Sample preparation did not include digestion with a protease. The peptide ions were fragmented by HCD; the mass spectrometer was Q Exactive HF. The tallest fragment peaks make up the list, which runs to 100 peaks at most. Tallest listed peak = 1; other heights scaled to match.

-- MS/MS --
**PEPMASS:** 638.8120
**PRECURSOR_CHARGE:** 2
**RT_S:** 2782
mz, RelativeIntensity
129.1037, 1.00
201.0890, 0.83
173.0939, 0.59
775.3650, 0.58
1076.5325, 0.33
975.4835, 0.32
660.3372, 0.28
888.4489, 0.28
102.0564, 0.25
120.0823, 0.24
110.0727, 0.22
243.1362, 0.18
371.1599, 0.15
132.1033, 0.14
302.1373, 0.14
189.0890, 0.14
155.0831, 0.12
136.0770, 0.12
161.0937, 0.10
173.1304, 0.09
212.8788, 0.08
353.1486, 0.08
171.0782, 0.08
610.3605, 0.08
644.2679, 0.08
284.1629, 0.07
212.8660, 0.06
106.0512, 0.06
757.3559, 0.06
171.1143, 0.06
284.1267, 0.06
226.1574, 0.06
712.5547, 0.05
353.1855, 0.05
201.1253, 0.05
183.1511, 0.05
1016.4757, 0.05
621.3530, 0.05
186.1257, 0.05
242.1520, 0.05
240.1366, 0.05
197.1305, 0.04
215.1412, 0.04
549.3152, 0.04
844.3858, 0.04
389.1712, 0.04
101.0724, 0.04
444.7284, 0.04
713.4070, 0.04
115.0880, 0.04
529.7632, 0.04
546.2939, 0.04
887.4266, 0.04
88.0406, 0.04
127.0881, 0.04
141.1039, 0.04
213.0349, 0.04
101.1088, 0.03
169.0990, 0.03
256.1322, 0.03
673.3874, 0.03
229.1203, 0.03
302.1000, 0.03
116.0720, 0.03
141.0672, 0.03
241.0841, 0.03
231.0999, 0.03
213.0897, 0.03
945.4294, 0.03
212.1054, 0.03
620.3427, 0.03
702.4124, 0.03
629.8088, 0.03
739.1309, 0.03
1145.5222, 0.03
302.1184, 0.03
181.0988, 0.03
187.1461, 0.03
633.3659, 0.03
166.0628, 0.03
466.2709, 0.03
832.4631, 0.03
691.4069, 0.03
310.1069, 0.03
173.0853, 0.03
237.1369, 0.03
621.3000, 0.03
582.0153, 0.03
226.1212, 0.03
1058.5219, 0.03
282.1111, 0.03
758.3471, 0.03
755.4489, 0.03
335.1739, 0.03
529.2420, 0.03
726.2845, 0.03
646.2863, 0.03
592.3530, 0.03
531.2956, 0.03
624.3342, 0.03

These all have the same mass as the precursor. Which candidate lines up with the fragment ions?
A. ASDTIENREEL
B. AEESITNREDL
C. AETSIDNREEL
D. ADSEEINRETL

C, that is, AETSIDNREEL. Matched b and y fragment ions: 6 for A, 4 for B, 14 for C and 2 for D.

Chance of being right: 99%
What each peak is: [(88.0406, "imm D"), (102.0564, "imm E"), (132.1033, "y1"), (161.0937, "int(TS-CO)"), (171.0782, "int(TS-H2O)"), (173.0939, "a2"), (173.1304, "int(SI-CO)"), (189.0890, "int(TS)"), (201.0890, "b2"), (201.1253, "int(SI)"), (213.0897, "int(ET-H2O)"), (229.1203, "int(ID)"), (231.0999, "int(ET)"), (243.1362, "y2-H2O"), (284.1267, "b3-H2O"), (302.1373, "b3"), (371.1599, "b4-H2O"), (389.1712, "b4"), (444.7284, "y7(2+)"), (529.2420, "int(NREE)"), (529.7632, "y9-H2O(2+)"), (546.2939, "y4"), (629.8088, "precursor-H2O(2+)"), (660.3372, "y5"), (757.3559, "y6-H2O"), (758.3471, "y6-H2O iso1"), (775.3650, "y6"), (887.4266, "b8"), (888.4489, "y7"), (975.4835, "y8"), (1016.4757, "b9"), (1058.5219, "y9-H2O"), (1076.5325, "y9"), (1145.5222, "b10")]